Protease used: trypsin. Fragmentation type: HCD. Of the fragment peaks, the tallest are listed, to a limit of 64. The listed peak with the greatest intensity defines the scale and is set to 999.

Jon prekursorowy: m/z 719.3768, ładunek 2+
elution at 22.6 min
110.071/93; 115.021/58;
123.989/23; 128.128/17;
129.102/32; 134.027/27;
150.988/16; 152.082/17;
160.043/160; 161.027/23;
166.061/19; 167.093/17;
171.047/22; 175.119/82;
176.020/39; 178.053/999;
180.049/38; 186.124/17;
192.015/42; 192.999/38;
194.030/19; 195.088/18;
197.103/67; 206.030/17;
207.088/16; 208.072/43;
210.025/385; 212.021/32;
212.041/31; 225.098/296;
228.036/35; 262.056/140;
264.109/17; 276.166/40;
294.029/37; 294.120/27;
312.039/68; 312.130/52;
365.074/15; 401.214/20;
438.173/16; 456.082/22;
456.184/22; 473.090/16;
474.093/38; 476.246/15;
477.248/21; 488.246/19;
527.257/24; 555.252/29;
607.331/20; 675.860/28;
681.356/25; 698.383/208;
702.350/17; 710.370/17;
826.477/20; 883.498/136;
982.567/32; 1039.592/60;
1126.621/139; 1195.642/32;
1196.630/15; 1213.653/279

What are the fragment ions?
immonium H = 110.071; y1 = 175.119; a2 = 197.103; b2-H2O = 207.088; b2 = 225.098; b3-H2O = 294.120; b3 = 312.130; y3 = 401.214; b5-H2O = 438.173; b5 = 456.184; y4 = 488.246; a6 = 527.257; b6 = 555.252; y12²⁺ = 607.331; y13²⁺ = 675.860; y6-NH3 = 681.356; y6 = 698.383; precursor-H2O²⁺ = 710.370; y7 = 826.477; y8 = 883.498; y9 = 982.567; y10 = 1039.592; y11 = 1126.621; y12-H2O = 1195.642; y12-NH3 = 1196.630; y12 = 1213.653

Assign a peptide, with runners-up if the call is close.
SHSSGVGKPLSPER (confidence 99%)

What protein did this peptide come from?
Histidine ammonia-lyase (Hal, P35492, Mus musculus), residues 193 to 206.

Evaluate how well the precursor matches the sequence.
The computed m/z is 719.3759; the error is therefore +1.3 ppm.

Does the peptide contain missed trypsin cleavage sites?
It has none.